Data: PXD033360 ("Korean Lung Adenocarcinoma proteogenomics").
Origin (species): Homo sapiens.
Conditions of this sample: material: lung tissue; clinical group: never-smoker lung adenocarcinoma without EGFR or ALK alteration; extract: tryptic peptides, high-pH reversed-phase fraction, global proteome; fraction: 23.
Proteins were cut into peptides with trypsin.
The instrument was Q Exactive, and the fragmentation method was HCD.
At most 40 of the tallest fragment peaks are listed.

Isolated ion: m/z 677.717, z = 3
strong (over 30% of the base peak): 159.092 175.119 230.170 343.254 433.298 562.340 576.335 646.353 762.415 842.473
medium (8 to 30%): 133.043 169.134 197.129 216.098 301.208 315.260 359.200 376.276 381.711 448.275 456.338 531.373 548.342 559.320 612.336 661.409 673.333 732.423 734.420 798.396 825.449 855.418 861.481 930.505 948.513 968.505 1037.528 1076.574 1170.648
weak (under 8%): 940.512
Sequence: [TMT6plex]-AFQWVSQLPVSGVLDR [90%]
PTMs: a TMT 6/10/11-plex tag on the N-terminus | Bonds covered: 11 of 15 | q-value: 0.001 | Protein: Matrix metalloproteinase-28 (MMP28, Q9H239) | Location: 65-80 | Order not shown by the fragments: P9-V10, G12-D15
Matched peaks: y1 at 175.119 | y5 at 559.320 | y6 at 646.353 | y8 at 842.473 | y11 at 1170.648 | b1 at 301.208 | b2 at 448.275 | b3 at 576.335 | b4 at 762.415 | b5 at 861.481 | b6 at 948.513 | b7 at 1076.574 | y8-NH3 at 825.449 | b6-H2O at 930.505 | a3 at 548.342 | a4 at 734.420 | int(PV-CO) at 169.134 | int(PV) at 197.129 | int(SQ) at 216.098 | imm(W) at 159.092 | intact tag at 230.170